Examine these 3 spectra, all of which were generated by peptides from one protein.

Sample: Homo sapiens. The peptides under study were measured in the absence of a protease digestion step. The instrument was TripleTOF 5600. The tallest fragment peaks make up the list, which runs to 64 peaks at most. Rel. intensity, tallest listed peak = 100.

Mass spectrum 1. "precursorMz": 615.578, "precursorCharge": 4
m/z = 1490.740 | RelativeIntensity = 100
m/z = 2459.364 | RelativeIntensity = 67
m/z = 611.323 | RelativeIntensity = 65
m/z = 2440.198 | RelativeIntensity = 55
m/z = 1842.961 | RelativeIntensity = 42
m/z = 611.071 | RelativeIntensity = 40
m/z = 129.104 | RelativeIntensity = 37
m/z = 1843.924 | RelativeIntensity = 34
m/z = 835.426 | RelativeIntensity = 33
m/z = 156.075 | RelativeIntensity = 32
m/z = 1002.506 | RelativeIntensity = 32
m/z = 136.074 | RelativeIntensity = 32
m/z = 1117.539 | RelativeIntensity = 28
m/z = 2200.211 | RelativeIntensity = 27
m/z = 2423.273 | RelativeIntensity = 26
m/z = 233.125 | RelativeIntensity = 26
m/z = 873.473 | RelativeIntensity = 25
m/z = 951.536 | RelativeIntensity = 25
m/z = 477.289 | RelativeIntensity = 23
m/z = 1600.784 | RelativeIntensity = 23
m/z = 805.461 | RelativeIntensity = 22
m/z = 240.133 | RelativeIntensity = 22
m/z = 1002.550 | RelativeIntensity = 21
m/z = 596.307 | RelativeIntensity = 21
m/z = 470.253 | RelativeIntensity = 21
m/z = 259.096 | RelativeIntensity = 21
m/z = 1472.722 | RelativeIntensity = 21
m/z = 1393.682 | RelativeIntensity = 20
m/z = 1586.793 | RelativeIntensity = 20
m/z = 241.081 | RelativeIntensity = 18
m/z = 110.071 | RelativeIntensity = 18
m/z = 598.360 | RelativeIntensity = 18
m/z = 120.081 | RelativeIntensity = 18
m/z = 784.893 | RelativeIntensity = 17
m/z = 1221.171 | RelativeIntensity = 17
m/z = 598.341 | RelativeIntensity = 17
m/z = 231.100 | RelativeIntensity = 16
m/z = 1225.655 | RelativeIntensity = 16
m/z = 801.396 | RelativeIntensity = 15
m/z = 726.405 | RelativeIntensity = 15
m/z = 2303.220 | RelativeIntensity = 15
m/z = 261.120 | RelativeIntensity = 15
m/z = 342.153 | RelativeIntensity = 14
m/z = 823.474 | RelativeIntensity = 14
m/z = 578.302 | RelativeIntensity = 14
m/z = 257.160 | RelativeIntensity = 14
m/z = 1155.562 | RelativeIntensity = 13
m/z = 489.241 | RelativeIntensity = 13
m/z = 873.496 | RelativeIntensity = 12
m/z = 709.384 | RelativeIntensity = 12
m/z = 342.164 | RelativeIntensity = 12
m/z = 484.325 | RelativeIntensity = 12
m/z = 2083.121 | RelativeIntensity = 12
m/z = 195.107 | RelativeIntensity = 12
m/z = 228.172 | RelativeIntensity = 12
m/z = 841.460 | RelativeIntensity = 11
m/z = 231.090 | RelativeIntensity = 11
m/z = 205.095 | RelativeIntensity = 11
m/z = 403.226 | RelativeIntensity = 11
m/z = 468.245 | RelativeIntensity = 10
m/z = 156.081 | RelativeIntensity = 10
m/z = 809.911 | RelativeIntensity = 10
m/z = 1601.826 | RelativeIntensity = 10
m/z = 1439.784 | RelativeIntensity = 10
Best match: EEVKQKVQPYLDEFQKKWH
Assignment confidence: 0.99
Next best: none in contention
Peak labels: 110.071 = immonium H, 120.081 = immonium F, 136.074 = immonium Y, 156.075 = y1, 228.172 = VK internal, 231.100 = a2, 233.125 = PY-28 internal, 241.081 = b2-18, 257.160 = KQ internal, 259.096 = b2, 261.120 = PY internal, 342.153 = y2, 468.245 = b4-18, 470.253 = y3, 484.325 = VKQK internal, 596.307 = b5-18, 598.341 = y4, 611.071 = parent-18^4+, 611.323 = parent-17^4+, 709.384 = y5-17, 726.405 = y5, 784.893 = b13-18^2+, 801.396 = y12-17^2+, 809.911 = y12^2+, 823.474 = b7-18, 841.460 = b7, 873.473 = y6, 951.536 = b8-18, 1002.506 = y7, 1117.539 = y8, 1393.682 = y10, 1439.784 = b12-18, 1472.722 = y11-18, 1490.740 = y11, 1586.793 = b13, 1600.784 = y12-18, 1843.924 = b15-18

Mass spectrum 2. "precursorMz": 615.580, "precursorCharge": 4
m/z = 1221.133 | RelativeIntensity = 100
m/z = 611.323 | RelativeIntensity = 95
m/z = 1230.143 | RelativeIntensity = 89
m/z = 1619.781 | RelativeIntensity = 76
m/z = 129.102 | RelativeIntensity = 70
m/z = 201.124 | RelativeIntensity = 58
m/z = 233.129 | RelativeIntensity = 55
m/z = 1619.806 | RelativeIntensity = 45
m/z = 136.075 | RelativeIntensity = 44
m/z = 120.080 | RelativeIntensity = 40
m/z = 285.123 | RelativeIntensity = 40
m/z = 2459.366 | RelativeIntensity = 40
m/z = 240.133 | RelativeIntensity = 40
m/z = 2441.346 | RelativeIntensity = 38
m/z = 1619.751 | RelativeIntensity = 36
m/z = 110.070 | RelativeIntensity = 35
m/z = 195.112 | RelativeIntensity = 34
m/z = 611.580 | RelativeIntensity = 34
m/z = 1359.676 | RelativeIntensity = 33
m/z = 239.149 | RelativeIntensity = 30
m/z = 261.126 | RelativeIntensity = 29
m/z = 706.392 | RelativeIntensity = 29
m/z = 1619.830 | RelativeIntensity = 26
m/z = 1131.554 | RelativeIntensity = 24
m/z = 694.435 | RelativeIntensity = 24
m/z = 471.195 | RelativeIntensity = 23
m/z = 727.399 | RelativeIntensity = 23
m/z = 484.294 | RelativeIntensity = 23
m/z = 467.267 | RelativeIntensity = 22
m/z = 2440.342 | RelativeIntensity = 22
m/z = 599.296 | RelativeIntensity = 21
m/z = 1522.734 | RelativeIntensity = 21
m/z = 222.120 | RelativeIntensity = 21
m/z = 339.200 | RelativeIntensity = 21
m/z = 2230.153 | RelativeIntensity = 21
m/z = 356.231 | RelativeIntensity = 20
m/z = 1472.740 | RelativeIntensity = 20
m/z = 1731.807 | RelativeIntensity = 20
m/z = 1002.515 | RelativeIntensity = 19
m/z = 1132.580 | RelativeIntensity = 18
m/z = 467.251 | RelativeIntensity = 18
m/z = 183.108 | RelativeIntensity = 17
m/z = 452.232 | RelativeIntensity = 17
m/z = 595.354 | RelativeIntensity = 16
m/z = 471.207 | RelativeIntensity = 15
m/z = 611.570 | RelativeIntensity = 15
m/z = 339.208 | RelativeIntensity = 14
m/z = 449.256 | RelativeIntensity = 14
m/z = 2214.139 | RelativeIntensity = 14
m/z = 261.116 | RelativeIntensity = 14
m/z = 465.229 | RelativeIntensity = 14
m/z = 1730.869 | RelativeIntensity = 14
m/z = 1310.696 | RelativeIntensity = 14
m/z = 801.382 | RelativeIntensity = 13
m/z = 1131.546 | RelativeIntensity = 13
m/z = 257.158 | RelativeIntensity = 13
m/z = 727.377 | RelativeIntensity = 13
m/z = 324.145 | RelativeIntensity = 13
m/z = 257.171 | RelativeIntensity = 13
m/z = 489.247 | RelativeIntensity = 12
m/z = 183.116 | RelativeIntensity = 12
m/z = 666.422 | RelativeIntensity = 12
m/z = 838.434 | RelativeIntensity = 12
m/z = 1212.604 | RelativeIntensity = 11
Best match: EVKQKVQPYLDEFQKKWHE
Assignment confidence: 0.99
Next best: none in contention
Peak labels: 110.070 = immonium H, 120.080 = immonium F, 136.075 = immonium Y, 201.124 = a2, 285.123 = y2, 339.200 = b3-18, 356.231 = VKQ internal, 467.267 = b4-18, 471.195 = y3, 484.294 = QKVQ internal, 595.354 = b5-18, 599.296 = y4, 611.323 = parent-17^4+, 611.570 = parent-17^4+ M+1, 611.580 = parent-17^4+ M+1, 694.435 = b6-18, 727.399 = y5, 801.382 = y12-18^2+, 838.434 = y6-17, 1002.515 = y7, 1131.554 = y8, 1230.143 = parent^2+, 1310.696 = b11-18, 1359.676 = y10, 1522.734 = y11, 1619.781 = y12, 2214.139 = y17-17

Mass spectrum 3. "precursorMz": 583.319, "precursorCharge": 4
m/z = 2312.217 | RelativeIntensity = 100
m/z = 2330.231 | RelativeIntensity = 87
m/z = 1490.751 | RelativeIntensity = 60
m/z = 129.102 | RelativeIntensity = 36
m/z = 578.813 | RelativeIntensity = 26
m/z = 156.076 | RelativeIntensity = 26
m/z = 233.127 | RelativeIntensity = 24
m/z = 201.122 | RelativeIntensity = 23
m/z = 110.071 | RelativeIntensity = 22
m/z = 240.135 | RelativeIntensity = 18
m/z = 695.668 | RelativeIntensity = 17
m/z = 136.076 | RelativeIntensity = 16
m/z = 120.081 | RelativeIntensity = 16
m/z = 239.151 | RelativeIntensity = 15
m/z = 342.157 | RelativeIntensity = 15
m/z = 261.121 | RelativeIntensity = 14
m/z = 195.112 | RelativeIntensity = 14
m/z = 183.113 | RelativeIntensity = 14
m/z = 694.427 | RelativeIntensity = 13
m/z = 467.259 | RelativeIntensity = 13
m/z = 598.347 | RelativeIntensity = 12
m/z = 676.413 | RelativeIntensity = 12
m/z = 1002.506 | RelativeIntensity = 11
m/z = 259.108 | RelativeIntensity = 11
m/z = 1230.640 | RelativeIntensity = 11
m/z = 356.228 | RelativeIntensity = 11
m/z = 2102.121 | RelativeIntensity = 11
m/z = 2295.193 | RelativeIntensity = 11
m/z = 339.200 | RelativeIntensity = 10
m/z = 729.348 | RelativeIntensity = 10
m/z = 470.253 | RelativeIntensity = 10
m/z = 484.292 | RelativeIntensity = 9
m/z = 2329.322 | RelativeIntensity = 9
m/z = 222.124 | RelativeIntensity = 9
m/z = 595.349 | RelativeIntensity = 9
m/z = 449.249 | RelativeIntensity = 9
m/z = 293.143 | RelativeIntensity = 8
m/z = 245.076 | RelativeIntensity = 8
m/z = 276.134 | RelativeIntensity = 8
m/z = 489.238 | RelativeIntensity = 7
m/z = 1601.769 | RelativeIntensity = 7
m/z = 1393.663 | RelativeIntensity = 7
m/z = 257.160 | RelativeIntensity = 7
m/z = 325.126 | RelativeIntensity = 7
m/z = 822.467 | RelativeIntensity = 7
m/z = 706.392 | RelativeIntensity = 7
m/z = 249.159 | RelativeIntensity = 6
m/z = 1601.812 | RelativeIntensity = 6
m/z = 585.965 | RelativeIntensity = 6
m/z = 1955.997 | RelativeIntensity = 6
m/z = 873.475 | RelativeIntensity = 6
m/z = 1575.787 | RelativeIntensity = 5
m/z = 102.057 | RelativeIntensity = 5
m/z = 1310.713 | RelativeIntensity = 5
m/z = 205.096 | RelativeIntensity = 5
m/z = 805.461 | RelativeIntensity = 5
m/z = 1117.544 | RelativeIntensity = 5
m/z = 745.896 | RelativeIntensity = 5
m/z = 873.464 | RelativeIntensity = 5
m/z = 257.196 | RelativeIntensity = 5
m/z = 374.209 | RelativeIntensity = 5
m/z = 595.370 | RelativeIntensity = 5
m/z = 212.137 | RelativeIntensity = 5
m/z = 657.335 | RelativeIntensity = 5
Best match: EVKQKVQPYLDEFQKKWH
Assignment confidence: 0.99
Next best: none in contention
Peak labels: 102.057 = a1, 110.071 = immonium H, 120.081 = immonium F, 136.076 = immonium Y, 156.076 = y1, 201.122 = a2, 339.200 = b3-18, 342.157 = y2, 356.228 = VKQ internal, 374.209 = PYL internal, 467.259 = b4-18, 470.253 = y3, 484.292 = QKVQ internal, 489.238 = PYLD internal, 578.813 = parent-18^4+, 595.349 = b5-18, 598.347 = y4, 694.427 = b6-18, 873.475 = y6, 1002.506 = y7, 1117.544 = y8, 1230.640 = y9, 1310.713 = b11-18, 1490.751 = y11, 1601.769 = y12-17, 1955.997 = y15-18, 2102.121 = y16, 2330.231 = parent

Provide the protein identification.
Apolipoprotein A-I (APOA1, P15497, Bos taurus).

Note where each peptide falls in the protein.
EEVKQKVQPYLDEFQKKWH (114-132), EVKQKVQPYLDEFQKKWH (115-132), EVKQKVQPYLDEFQKKWHE (115-133).

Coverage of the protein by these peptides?
20 of 265 residues (8%).